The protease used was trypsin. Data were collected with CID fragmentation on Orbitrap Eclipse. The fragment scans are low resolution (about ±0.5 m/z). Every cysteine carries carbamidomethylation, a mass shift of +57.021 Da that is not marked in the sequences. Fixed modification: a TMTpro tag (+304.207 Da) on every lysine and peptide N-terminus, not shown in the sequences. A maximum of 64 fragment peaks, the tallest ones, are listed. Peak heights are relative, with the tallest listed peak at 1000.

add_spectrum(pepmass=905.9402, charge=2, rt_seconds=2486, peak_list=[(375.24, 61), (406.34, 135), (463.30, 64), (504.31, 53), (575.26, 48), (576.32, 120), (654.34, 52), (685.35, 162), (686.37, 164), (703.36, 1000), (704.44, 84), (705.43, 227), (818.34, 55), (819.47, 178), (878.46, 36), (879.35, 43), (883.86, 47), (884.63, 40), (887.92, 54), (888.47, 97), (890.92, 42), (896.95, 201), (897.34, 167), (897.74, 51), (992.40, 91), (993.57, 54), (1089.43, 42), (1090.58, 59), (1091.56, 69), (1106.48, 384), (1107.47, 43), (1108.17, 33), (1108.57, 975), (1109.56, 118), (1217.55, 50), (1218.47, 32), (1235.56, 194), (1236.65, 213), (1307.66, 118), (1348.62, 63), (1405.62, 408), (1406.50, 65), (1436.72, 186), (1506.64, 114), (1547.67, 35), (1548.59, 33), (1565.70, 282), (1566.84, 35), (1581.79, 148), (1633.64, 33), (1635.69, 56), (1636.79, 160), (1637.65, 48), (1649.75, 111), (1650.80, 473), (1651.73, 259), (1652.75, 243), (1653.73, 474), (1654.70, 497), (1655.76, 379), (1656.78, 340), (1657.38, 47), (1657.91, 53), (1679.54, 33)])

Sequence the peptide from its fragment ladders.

Precursor neutral mass is 1809.866 Da (m/z 905.9402, charge state 2+).

The y series is read from the C-terminus and starts from water plus a proton (19.018):
y ion 375.24: +356.22 = an unassigned stretch
y ion 504.31: +129.07 = E
y ion 575.26: +70.95 = A
y ion 703.36: +128.10 = Q
y ion 818.34: +114.98 = D
y ion 992.40: +174.06 = a mass that would fit S + S
y ion 1106.48: +114.08 = N
y ion 1235.56: +129.08 = E
y ion 1348.62: +113.06 = L/I
y ion 1405.62: +57.00 = G
The whole peptide (MH+) lies 405.25 above the last y ion, matching T with the terminal +304.21

The b series goes from the N-terminus, and its starting value is a proton (1.007):
b1 406.34: +405.33 = T with the terminal +304.21
b2 463.30: +56.96 = G
b3 576.32: +113.02 = L/I
b4 705.43: +129.11 = E
b5 819.47: +114.04 = N
b7 993.57: +174.10 = a mass that would fit S + S
b8 1108.57: +115.00 = D
b9 1236.65: +128.08 = Q
b10 1307.66: +71.01 = A
b11 1436.72: +129.06 = E
b12 1565.70: +128.98 = E
b13 1636.79: +71.09 = A
MH+ - H2O - last b ion: 156.07 = R

Together the steps give TGLEN(174.10 Da)DQAEEAR, with each open stretch written as its mass. L stands for leucine or isoleucine, which have the same mass.

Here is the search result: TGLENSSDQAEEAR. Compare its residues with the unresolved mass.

Gap 174.10 -> SS (174.064)
The whole peptide comes to 1809.867 Da, against 1809.866 measured.

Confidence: 0.99
Peak identities: y3 = 375.24, b1 = 406.34, b2 = 463.30, y4 = 504.31, y5 = 575.26, b3 = 576.32, y6-H2O = 685.35, y6-NH3 = 686.37, y6 = 703.36, y6 M+1 = 704.44, b4 = 705.43, y7 = 818.34, b5 = 819.47, a6 = 878.46, b6-H2O = 888.47, parent-H2O^2+ = 896.95, y9 = 992.40, b7 = 993.57, y10-NH3 = 1089.43, b8-H2O = 1090.58, b8-NH3 = 1091.56, y10 = 1106.48, y10 M+1 = 1107.47, b8 = 1108.57, b8 M+1 = 1109.56, y11-H2O = 1217.55, y11 = 1235.56, b9 = 1236.65, b10 = 1307.66, y12 = 1348.62, y13 = 1405.62, y13 M+1 = 1406.50, b11 = 1436.72, b12-H2O = 1547.67, b12-H2O M+1 = 1548.59, b12 = 1565.70, b12 M+1 = 1566.84, b13 = 1636.79, b13 M+1 = 1637.65